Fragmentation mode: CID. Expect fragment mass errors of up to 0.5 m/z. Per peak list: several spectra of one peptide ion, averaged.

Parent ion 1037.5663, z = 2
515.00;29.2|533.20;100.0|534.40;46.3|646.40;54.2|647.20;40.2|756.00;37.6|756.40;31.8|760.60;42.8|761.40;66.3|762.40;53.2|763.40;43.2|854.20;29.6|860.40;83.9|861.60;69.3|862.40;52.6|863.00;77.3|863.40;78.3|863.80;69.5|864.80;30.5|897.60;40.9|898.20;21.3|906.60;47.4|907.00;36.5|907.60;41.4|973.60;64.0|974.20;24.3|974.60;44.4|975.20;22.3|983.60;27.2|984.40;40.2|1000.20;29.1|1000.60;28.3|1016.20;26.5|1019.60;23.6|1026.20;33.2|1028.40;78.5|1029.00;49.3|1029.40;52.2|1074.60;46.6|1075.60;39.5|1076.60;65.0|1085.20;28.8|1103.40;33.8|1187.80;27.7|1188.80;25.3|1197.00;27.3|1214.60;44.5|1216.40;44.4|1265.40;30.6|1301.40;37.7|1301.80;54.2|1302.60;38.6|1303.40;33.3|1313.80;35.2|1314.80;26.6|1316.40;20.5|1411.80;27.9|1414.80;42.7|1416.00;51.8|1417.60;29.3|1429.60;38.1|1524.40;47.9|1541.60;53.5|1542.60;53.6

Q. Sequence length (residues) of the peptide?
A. A total of 19 residues.

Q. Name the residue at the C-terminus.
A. The residue is lysine (K).

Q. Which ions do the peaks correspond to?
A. 533.20 [y5], 646.40 [y6], 756.40 [b7-17], 761.40 [y7], 854.20 [y16-18^2+], 860.40 [y8], 863.00 [y16^2+], 906.60 [y17^2+], 973.60 [y9], 983.60 [b9-17], 1000.60 [b9], 1028.40 [precursor-18^2+], 1074.60 [y10], 1075.60 [y10 isotope], 1187.80 [y11], 1188.80 [y11 isotope], 1214.60 [b11], 1301.80 [y12], 1313.80 [b12], 1314.80 [b12 isotope], 1411.80 [b13-17], 1414.80 [y13]

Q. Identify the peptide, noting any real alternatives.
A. VYSPNVLNLTLVDLPGMTK - firm

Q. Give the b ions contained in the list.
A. b9, b11 and b12.

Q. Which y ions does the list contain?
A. y5, y6, y7, y8, y9, y10, y11, y12, y13, y16 and y17.

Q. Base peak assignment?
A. At m/z 533.20: y5, corresponding to the last 5 residues (PGMTK), charge 1+.